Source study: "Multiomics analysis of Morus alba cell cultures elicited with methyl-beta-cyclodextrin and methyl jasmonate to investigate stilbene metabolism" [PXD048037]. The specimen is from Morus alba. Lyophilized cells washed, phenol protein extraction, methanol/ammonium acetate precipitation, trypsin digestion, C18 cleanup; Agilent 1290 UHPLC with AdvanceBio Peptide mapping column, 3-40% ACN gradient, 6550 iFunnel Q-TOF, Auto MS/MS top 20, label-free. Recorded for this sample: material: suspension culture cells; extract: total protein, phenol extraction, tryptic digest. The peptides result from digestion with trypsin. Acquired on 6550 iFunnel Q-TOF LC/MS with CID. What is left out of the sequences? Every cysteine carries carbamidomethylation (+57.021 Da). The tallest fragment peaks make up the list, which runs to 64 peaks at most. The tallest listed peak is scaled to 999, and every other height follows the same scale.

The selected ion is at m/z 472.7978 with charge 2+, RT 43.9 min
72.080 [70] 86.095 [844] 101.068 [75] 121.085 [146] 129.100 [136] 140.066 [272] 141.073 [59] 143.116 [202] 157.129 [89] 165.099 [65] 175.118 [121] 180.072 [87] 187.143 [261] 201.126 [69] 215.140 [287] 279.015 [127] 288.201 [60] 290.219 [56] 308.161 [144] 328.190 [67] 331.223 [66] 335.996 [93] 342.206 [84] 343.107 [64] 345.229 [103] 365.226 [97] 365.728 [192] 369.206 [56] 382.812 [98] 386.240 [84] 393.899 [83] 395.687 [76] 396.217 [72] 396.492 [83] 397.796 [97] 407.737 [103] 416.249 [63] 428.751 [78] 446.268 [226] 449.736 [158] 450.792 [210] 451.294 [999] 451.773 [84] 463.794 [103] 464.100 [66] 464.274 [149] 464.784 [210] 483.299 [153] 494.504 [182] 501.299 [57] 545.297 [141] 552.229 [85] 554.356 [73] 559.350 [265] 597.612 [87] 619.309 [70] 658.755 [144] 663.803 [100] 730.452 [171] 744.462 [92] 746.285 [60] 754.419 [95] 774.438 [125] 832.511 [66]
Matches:
* LTK[Carbamyl]LTGLR [highly likely]
Mods: carbamylation on K3
Elemental formula: C41H77N13O12
Precursor mass error: -0.4 ppm
Cleavages seen: 7 of 7
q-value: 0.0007
From protein: Polygalacturonase inhibitor (L484_028061, W9SWB8)
Position in protein: 166-173
Measured neutral mass: 943.581 Da
Order not fixed by the main ion series: none
Assignments: L/I immonium = 86.095, y1 = 175.118, a2 = 187.143, b2 = 215.140, y2 = 288.201, y3-NH3 = 328.190, y3 = 345.229, y6++ = 365.728, b3-NH3 = 369.206, b3 = 386.240, y7-NH3++ = 407.737, y7++ = 416.249, y4 = 446.268, precursor-H2O++ = 463.794, precursor-NH3++ = 464.274, y5 = 559.350, y6 = 730.452